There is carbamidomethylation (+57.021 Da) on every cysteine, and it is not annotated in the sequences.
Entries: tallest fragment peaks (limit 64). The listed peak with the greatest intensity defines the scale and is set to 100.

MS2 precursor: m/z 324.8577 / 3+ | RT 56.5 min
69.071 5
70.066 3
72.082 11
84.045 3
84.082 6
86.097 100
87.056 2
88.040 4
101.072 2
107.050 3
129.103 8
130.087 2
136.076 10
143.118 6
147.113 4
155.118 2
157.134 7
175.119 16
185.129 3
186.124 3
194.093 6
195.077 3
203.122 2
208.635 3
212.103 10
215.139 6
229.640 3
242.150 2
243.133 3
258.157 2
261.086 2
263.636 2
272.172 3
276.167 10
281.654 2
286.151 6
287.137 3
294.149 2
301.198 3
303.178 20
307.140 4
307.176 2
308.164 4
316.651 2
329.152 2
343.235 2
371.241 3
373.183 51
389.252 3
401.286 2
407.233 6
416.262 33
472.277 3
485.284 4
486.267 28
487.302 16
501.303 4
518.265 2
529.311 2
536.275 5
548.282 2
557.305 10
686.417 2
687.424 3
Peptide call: RTDIALQR
Probability: 99%
Mods: none
Theoretical neutral mass: 971.5512 Da
Precursor mass error: +0.0 ppm
Intensity explained: 63%
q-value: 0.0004
Protein match: Deadenylation-dependent mRNA-decapping factor PAT1 (PAT1, P25644)
Organism: Saccharomyces cerevisiae
Order taken from the database: R1-T2
Assignments: 84.045 [immonium Q-NH3], 86.097 [immonium L/I], 88.040 [immonium D], 101.072 [immonium Q], 157.134 [internal IA-CO], 175.119 [y1], 185.129 [internal IA], 208.635 [y3^2], 242.150 [internal LQ], 258.157 [b2], 286.151 [y2-NH3], 303.178 [y2], 373.183 [b3], 416.262 [y3], 486.267 [b4], 487.302 [y4], 529.311 [a5], 557.305 [b5]

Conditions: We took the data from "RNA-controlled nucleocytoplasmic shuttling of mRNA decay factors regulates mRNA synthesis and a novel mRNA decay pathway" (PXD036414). Taxonomy: Saccharomyces cerevisiae. The sample: treatment: anti-FLAG pull-down (bait Xrn1-FLAG); extract: SDS-PAGE in-gel tryptic digest. The proteins underwent trypsin digestion. Spectra were acquired by HCD fragmentation; the instrument was Q Exactive.